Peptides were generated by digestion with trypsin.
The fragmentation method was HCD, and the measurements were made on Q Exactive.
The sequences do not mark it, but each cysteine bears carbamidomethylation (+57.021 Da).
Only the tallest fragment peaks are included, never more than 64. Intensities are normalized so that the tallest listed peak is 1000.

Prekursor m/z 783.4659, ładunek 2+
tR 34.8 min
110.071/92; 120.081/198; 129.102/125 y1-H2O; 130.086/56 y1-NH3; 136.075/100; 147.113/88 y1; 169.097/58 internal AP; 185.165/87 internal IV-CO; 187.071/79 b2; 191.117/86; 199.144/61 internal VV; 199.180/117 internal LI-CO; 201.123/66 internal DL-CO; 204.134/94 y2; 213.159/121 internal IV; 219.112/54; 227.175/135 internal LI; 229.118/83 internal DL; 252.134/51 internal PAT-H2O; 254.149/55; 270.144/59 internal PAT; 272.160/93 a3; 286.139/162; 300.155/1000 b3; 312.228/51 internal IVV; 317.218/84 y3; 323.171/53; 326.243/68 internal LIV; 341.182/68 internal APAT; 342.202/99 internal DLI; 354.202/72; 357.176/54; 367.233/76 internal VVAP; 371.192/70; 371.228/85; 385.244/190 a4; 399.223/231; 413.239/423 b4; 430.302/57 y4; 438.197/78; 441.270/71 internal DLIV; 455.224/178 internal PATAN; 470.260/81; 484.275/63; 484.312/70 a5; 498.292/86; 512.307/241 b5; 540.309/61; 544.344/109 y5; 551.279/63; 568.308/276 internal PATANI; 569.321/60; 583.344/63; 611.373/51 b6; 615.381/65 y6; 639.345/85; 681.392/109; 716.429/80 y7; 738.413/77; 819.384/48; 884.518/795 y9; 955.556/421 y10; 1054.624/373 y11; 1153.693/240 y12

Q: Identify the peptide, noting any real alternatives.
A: ADLIVVAPATANIIGK, probability 99%
Likely interfering peptide: GIDIALFSAGASVSEK (2+), giving 286.139 = b3; 399.223 = b4; 470.260 = b5; 583.344 = b6